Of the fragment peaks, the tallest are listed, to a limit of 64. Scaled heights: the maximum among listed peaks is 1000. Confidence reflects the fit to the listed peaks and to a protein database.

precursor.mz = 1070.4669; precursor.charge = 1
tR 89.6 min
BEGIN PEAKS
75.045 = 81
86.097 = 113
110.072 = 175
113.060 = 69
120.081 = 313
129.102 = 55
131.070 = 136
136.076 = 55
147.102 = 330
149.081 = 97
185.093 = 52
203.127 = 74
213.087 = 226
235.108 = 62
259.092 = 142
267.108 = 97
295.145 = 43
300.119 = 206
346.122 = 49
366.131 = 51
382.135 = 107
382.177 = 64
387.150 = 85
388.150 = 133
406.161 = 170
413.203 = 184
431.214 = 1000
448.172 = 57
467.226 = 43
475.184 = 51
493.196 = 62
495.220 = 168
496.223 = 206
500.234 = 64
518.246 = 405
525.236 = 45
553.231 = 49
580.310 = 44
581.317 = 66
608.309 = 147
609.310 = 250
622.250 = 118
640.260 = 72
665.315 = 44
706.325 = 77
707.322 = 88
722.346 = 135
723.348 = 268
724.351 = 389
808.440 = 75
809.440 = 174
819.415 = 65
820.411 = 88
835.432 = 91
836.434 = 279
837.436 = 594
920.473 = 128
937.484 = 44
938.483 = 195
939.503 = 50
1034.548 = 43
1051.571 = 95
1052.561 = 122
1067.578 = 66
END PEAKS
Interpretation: EEFFSPDSL (almost certain)
Modified residues: none
Calculated monoisotopic mass: 1069.4604 Da
Precursor mass error: -0.7 ppm
Bond coverage: 4 of 8
Source protein: Zinc finger and BTB domain-containing protein 5 (ZBTB5, O15062)
Residues: 230-238
Protein's organism: Homo sapiens
Neutral mass: 1069.460 Da
Residues the ladder does not order: P6-L9
Assignments: immonium L/I = 86.097, immonium F = 120.081, b2 = 259.092, int. SPD = 300.119, int. FFS = 382.177, int. SPDS = 387.150, b3 = 406.161, y4-18 = 413.203, y4 = 431.214, y5-18 = 500.234, y5 = 518.246, a4 = 525.236, b4 = 553.231, b5-18 = 622.250, b5 = 640.260, y6 = 665.315

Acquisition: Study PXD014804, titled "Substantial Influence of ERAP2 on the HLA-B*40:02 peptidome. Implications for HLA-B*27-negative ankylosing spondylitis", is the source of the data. Organism(s): Homo sapiens. The sample: strain: HMy2.C1R transfected with HLA-B*40:02; material: B lymphoblastoid cells; extract: HLA class I-bound peptides (W6/32 immunoaffinity, acid elution). The analysis was done without digesting the sample with a protease. Instrument and fragmentation method: Q Exactive, HCD.